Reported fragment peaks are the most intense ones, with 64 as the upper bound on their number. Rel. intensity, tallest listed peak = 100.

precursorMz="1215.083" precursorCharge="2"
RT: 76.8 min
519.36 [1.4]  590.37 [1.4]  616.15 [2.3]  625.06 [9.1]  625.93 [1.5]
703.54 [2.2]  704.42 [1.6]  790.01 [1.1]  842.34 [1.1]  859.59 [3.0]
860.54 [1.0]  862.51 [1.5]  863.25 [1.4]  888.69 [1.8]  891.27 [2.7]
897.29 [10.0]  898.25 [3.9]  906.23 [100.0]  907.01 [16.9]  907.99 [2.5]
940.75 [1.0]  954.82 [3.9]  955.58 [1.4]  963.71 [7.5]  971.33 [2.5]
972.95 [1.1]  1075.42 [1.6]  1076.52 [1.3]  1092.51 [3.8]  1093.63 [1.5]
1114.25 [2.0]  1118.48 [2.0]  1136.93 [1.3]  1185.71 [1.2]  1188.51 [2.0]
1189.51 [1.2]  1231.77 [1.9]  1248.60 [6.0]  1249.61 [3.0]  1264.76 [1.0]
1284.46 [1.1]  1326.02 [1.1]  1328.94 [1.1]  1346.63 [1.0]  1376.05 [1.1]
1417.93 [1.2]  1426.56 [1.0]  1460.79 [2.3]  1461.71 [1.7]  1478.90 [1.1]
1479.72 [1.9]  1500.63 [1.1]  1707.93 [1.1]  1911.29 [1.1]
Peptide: AMGIMN(deam)SFVNDIFERIAGEASR [favoured]; or AMGIMNSFVN(deam)DIFERIAGEASR [outside chance]
Localization is not certain.
Precursor neutral mass: 2428.151 Da
Marked peaks (first sequence): [(906.23, "y16²⁺"), (897.29, "y16-H2O²⁺"), (625.06, "y11²⁺"), (963.71, "y17²⁺"), (1248.60, "y11"), (954.82, "y17-H2O²⁺"), (1249.61, "y11+i"), (859.59, "y8"), (616.15, "y11-H2O²⁺"), (1460.79, "y13-NH3"), (703.54, "y7"), (1118.48, "y10-NH3"), (1461.71, "y13-NH3+i"), (860.54, "y8+i")]

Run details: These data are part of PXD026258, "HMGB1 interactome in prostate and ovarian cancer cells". In terms of species, the sample is from Homo sapiens. Conditions of this sample: material: cancer cells. Cleaved with trypsin. Instrument used: LTQ Orbitrap Velos. Fragmentation used: CID. Fragment masses are of low resolution, good to about 0.5 m/z.